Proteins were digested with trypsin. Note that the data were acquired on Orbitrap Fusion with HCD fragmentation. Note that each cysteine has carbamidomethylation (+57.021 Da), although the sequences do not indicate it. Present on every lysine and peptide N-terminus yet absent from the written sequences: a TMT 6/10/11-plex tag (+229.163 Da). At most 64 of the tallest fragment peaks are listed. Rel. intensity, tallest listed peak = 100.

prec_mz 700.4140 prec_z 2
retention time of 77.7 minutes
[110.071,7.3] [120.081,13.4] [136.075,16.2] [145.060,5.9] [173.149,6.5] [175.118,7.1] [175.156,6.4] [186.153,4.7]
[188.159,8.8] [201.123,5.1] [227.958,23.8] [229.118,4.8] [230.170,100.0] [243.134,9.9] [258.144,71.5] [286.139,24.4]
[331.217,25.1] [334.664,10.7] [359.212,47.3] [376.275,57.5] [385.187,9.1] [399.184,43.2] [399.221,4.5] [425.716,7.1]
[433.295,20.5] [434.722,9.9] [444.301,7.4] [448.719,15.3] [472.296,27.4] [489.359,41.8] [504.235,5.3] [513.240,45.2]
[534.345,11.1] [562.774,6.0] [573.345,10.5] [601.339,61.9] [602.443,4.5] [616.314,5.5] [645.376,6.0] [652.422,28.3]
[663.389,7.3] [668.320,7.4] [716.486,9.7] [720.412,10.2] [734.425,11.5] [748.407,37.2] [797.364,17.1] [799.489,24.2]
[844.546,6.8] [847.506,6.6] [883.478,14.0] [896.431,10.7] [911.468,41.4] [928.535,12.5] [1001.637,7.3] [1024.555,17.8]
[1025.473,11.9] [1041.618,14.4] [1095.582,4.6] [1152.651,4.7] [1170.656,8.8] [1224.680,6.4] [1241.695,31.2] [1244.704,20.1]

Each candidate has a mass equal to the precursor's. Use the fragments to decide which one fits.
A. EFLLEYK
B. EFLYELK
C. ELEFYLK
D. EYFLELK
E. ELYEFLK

C - ELEFYLK. The b and y ion matches total 4 for A, 6 for B, 12 for C, 6 for D and 8 for E.

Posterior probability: 99%
Matched peaks: 120.081: imm. F | 136.075: imm. Y | 230.170: intact tag | 243.134: internal LE | 331.217: a1 | 359.212: b1 | 376.275: y1 | 444.301: a2 | 472.296: b2 | 489.359: y2 | 573.345: a3 | 601.339: b3 | 652.422: y3 | 720.412: a4 | 748.407: b4 | 799.489: y4 | 883.478: a5 | 911.468: b5 | 928.535: y5 | 1024.555: b6 | 1041.618: y6